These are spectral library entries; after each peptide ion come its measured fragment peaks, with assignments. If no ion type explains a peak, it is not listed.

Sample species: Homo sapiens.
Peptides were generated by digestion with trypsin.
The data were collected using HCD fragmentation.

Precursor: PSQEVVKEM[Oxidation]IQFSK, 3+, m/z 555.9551
120.081	60	Imm-F
129.103	100	y(1)-H2O
130.087	31	y(1)-NH3
147.113	31	y(1)
157.098	43	a(2)
167.082	21	b(2)-H2O
185.093	31	b(2)
234.146	42	y(2)
295.142	21	b(3)-H2O
345.142	34	internal-SQE
357.178	18	internal-QEV
381.214	45	y(3)
442.194	26	b(4)
444.211	20	internal-SQEV
492.247	26	y(4)-NH3
509.276	20	y(4)
541.265	19	b(5)
705.395	30	y(6)-CH4SO
834.441	32	y(7)-CH4SO
898.436	21	y(7)
962.535	29	y(8)-CH4SO
1026.532	21	y(8)
1061.609	21	y(9)-CH4SO
Estimated confidence: very high, 99%

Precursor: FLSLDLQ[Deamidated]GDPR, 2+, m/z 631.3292
120.081	37	Imm-F
173.129	13	internal-LS-CO
175.120	9	y(1)
201.124	9	internal-LS
229.119	2	internal-LD
233.166	36	a(2)
254.162	2	y(2)-H2O
255.146	3	y(2)-NH3
261.161	13	b(2)
272.173	100	y(2)
302.100	2	internal-Q[Deamidated]GD
316.151	5	internal-SLD
330.183	7	b(3)-H2O
348.194	5	b(3)
558.293	2	b(5)-H2O
573.265	4	y(5)
576.303	2	b(5)
686.349	6	y(6)
801.376	6	y(7)
914.459	3	y(8)
1001.493	12	y(9)
Estimated confidence: very high, 99%

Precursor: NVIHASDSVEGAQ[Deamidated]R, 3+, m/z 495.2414
110.071	8	Imm-H
175.119	22	y(1)
186.124	21	a(2)
214.119	8	b(2)
251.150	10	internal-IH
304.162	8	y(2)
375.200	9	y(3)
411.162	6	internal-HASD
432.220	72	y(4)
464.259	9	b(4)
535.301	11	b(5)
543.253	18	y(5)-H2O
561.263	100	y(5)
579.261	8	y(11)++
660.330	7	y(6)
737.355	12	b(7)
806.377	27	b(8)-H2O
824.392	34	b(8)
905.449	10	b(9)-H2O
923.462	4	b(9)
1020.465	9	y(10)
Estimated confidence: very high, 99%

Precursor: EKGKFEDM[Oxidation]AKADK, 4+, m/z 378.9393
102.055	10	a(1)
120.080	33	Imm-F
129.102	100	y(1)-H2O
130.086	16	y(1)-NH3
147.113	13	y(1)
240.134	7	b(2)-H2O
262.139	6	y(2)
333.176	15	y(3)
365.687	5	y(7)-CH4SO++
374.436	23	p-H2O++++
374.687	24	p-NH3++++
397.689	7	y(7)++
408.697	7	b(7)-H2O++
419.204	6	y(11)+++
425.250	4	b(4)-H2O
453.204	10	y(8)-H2O++
461.269	5	y(4)
462.212	6	y(8)++
503.744	6	y(9)-CH4SO++
532.308	5	y(5)
535.743	10	y(9)++
Estimated confidence: very high, 99%